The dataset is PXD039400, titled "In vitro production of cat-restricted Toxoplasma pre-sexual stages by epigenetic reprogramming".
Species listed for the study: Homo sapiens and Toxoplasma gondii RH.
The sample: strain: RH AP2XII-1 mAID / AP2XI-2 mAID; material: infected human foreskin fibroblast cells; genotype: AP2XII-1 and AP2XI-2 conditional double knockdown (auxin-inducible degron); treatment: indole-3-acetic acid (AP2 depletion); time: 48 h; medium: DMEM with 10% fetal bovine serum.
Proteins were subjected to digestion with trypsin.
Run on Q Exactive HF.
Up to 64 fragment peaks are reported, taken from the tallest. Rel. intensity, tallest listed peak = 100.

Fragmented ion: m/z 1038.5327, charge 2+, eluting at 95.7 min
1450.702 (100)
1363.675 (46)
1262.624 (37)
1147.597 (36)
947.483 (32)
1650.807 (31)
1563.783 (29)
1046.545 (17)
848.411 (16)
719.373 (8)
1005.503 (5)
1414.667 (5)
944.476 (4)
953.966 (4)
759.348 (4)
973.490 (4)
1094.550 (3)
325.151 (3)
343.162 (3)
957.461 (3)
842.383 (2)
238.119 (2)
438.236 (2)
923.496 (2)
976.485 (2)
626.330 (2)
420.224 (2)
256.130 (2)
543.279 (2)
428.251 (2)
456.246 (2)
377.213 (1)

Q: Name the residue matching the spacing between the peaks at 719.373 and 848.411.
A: The spacing comes out at 129.038. That corresponds to glutamate (E), residue mass 129.043.

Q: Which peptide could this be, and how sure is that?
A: {"AVPSASLSTDTVVENEVTTR": "99%"}

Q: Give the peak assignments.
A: 1450.702 y13, 1363.675 y12, 1262.624 y11, 1147.597 y10, 947.483 y8, 1650.807 y15, 1563.783 y14, 1046.545 y9, 848.411 y7, 719.373 y6, 944.476 y18-H2O²⁺, 325.151 int(VEN-H2O), 343.162 int(VEN), 238.119 int(PSA-H2O), 256.130 int(PSA), 543.279 int(PSASLS), 456.246 int(PSASL), 377.213 y3

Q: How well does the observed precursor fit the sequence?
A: m/z calculated: 1038.5264. Resulting error: +6.1 ppm.